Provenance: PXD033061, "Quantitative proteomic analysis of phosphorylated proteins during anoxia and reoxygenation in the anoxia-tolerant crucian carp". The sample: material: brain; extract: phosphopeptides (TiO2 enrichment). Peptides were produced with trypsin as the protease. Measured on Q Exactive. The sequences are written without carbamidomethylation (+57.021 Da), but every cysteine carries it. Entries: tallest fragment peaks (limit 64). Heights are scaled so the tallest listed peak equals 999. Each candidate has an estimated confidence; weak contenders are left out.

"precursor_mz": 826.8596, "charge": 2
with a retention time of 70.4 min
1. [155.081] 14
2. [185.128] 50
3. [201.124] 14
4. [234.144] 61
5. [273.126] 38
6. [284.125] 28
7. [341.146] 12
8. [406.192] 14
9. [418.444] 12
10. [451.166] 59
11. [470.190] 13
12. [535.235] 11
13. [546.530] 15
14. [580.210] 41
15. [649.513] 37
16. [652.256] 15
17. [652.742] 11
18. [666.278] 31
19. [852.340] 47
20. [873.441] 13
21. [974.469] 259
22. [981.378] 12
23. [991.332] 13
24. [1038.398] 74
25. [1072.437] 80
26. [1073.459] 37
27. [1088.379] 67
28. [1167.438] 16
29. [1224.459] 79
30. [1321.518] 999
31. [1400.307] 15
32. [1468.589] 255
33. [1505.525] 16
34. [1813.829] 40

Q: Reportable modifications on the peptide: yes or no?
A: Negative.

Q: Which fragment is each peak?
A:
234.144,y2 +SK
406.192,y4 +GD
535.235,y5 +E
666.278,y6 +M
852.340,y8 +GE
981.378,y9 +E
1038.398,y10 +G
1167.438,y11 +E
1224.459,y12 +G
1321.518,y13 +P
1468.589,y14 +F
185.128,b2 +LA
652.256,y13-18^2+
652.742,y13-17^2+
155.081,internal-PG
284.125,internal-PGE
341.146,internal-PGEG
470.190,internal-PGEGE

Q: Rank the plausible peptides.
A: LAFPGEGEGEMEGDSK
Confidence: 99%